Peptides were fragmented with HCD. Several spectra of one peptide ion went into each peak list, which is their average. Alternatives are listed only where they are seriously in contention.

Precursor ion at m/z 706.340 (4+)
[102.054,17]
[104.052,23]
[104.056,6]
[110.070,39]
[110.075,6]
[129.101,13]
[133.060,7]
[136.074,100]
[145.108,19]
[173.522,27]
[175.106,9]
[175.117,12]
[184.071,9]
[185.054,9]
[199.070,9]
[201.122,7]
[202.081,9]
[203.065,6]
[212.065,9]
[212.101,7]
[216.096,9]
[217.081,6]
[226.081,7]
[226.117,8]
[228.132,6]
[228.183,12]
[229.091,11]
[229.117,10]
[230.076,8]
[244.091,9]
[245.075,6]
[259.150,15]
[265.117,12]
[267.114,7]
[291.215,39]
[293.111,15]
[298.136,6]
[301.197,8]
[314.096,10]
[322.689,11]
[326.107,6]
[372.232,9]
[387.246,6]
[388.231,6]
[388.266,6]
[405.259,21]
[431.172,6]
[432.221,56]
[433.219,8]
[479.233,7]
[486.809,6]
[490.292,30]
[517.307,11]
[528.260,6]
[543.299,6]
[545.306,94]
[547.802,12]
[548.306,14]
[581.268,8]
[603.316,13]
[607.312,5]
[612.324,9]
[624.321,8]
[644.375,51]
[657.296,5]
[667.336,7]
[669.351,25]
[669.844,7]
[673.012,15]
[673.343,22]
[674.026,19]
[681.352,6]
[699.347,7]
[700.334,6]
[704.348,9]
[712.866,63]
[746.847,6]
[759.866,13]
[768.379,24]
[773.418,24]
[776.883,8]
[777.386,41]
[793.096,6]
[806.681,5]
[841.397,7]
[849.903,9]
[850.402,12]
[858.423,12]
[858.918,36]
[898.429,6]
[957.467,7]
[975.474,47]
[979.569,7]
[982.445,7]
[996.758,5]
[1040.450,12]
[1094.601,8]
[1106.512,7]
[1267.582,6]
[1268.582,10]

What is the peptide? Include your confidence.
1. [iTRAQ4plex]-ASEIVESDMYESNEDSNTK[iTRAQ4plex]NK[iTRAQ4plex] | secure

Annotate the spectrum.
291.215 (y1) | 405.259 (y2) | 979.569 (y6) | 490.292 (y6++) | 1094.601 (y7) | 547.802 (y7++) | 612.324 (y8++) | 669.351 (y9++) | 712.866 (y10++) | 777.386 (y11++) | 858.918 (y12++) | 432.221 (b3) | 545.306 (b4) | 644.375 (b5) | 773.418 (b6) | 975.474 (b8) | 1106.512 (b9) | 387.246 (y2-H2O) | 388.231 (y2-NH3) | 603.316 (y8-H2O++) | 704.348 (y10-NH3++) | 768.379 (y11-H2O++) | 849.903 (y12-H2O++) | 850.402 (y12-NH3++) | 957.467 (b8-H2O) | 517.307 (a4) | 184.071 (int. SN-H2O) | 185.054 (int. SD-H2O) | 199.070 (int. SE-H2O) | 201.122 (int. VE-CO) | 202.081 (int. SN) | 203.065 (int. SD) | 216.096 (int. NT) | 217.081 (int. SE) | 226.081 (int. NE-H2O) | 229.117 (int. VE) | 244.091 (int. NE) | 245.075 (int. ED) | 265.117 (int. YE-CO) | 293.111 (int. YE) | 431.172 (int. VESD) | 102.054 (imm E) | 104.052 (imm M) | 136.074 (imm Y) | 145.108 (tag ion) | 433.219 (b3 isotope) | 548.306 (y7++ isotope) | 669.844 (y9++ isotope)

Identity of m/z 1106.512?
The peak at m/z 1106.512 is the ion b9, which here means the first 9 residues (ASEIVESDM), charge 1+.

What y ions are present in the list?
y1, y2, y6, y7, y8, y9, y10, y11 and y12.

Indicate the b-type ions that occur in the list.
b3, b4, b5, b6, b8 and b9.